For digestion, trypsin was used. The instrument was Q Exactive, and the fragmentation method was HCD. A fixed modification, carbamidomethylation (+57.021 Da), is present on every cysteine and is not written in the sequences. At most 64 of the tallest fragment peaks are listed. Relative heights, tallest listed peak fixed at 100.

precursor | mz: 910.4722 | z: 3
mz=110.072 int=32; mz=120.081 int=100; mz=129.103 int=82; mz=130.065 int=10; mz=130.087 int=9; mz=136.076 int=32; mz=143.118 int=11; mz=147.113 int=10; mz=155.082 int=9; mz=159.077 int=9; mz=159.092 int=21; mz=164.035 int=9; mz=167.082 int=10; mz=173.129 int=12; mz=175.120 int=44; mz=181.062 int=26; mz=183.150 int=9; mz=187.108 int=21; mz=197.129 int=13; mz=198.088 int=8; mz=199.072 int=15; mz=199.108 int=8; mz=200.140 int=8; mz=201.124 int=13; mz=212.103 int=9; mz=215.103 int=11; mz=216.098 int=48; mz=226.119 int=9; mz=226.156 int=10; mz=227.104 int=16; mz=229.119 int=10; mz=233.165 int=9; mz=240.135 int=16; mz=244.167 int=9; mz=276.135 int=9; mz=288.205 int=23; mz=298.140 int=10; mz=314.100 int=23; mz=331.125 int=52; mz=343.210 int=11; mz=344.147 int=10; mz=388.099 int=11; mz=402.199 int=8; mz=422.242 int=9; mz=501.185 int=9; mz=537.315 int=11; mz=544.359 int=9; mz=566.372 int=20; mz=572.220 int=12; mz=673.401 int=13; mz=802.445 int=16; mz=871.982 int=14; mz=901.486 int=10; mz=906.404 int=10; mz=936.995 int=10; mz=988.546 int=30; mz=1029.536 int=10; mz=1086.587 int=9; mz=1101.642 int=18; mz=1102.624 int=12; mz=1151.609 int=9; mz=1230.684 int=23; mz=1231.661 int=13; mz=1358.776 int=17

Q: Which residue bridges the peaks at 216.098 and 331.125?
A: A residue mass of 115.027, that of aspartate (D), matches the observed gap of 115.027.

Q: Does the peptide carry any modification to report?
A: Negative.

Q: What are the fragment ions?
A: y1 at 175.120; y4 at 544.359; y5 at 673.401; y6 at 802.445; y8 at 988.546; y9 at 1101.642; y10 at 1230.684; y11 at 1358.776; y15++ at 871.982; b2 at 216.098; b3 at 331.125; y3-NH3++ at 200.140; b2-H2O at 198.088; b2-NH3 at 199.072; b3-NH3 at 314.100; internal-DVE at 344.147; Imm-W at 159.092

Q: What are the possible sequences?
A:
  SQDVELWEGEVVKELSVEEQIKR (99%)

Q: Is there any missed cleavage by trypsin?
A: Total missed: 2 (after K13 and K22).